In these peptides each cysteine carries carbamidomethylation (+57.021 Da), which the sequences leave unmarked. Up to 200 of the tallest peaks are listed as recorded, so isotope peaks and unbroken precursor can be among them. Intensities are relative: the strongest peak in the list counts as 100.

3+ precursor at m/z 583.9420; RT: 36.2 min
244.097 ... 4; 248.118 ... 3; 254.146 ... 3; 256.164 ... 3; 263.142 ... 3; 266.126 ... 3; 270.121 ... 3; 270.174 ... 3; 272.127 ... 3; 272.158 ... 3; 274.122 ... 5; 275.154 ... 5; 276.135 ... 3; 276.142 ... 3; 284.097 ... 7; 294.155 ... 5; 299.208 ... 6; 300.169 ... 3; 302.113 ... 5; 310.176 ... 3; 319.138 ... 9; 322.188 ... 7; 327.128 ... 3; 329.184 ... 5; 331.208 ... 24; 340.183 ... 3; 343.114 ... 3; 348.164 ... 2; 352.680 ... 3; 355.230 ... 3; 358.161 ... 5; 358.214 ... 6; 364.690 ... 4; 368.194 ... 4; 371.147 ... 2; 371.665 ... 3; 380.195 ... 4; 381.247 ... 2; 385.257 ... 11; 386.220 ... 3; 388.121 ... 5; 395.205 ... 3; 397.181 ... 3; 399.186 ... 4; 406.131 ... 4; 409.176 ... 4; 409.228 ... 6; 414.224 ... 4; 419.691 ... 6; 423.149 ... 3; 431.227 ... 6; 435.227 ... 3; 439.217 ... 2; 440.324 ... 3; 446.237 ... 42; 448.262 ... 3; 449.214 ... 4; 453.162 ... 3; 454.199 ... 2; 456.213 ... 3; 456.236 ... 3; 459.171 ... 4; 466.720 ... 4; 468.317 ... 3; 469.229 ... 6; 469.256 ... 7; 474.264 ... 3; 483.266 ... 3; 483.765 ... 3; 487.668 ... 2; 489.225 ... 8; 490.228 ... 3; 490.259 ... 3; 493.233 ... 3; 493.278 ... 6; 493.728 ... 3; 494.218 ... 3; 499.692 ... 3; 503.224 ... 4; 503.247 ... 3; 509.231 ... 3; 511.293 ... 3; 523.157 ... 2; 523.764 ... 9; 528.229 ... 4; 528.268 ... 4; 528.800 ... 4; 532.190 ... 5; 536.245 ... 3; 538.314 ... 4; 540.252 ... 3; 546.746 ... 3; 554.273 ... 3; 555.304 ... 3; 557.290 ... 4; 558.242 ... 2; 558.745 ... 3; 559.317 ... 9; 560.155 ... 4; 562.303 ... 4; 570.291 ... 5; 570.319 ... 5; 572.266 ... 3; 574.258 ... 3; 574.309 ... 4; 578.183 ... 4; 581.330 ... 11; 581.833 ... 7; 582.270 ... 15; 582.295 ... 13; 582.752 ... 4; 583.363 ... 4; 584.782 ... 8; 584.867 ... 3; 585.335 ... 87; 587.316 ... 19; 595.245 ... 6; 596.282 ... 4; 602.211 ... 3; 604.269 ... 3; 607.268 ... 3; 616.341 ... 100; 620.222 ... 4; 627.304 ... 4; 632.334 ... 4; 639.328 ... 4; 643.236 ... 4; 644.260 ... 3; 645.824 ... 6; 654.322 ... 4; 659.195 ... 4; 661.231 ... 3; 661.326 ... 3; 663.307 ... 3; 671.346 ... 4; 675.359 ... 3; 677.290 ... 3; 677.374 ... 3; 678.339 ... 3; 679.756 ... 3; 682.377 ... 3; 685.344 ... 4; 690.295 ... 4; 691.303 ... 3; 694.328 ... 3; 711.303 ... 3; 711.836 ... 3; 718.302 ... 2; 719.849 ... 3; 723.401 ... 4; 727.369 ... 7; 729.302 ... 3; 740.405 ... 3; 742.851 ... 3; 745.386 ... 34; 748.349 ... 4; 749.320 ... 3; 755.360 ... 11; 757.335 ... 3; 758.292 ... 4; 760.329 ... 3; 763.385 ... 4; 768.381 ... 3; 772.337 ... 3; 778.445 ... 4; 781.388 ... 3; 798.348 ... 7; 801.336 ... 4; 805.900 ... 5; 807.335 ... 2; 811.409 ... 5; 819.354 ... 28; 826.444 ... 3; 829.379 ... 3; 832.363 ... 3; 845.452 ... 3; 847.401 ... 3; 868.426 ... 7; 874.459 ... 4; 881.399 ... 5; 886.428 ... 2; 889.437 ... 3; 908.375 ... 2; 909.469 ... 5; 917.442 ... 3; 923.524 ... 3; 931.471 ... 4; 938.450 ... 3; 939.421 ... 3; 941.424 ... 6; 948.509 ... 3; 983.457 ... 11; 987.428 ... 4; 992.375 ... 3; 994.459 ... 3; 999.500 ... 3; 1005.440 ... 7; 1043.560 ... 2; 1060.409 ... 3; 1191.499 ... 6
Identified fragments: 331.208 (y3), 446.237 (y4), 559.317 (y5), 616.341 (y6), 745.386 (y7), 931.471 (y8), 299.208 (b3), 557.290 (b5), 819.354 (b7), 1005.440 (b8), 503.224 (b8^2+), 1191.499 (b10), 727.369 (y7-H2O), 364.690 (y7-NH3^2+), 755.360 (b7-CH4SO), 801.336 (b7-H2O), 987.428 (b8-H2O), 494.218 (b8-H2O^2+), 558.745 (b9-H2O^2+), 358.161 (int(VEE)), 388.121 (int(EEM[+15.9949]-H2O)), 406.131 (int(EEM[+15.9949]))
What it could be:
  AKVEEM[+15.9949]DWEGIDGVR [0.99]
Mods: oxidation on M6 | Precursor mass error: +0.1 ppm | Matched intensity: 28% | Bonds covered: 8 of 14 | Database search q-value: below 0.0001 | Precursor neutral mass: 1748.804 Da

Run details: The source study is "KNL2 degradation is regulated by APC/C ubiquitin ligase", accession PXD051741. Organism of origin: Arabidopsis thaliana. The peptides result from digestion with trypsin. Acquired on maXis.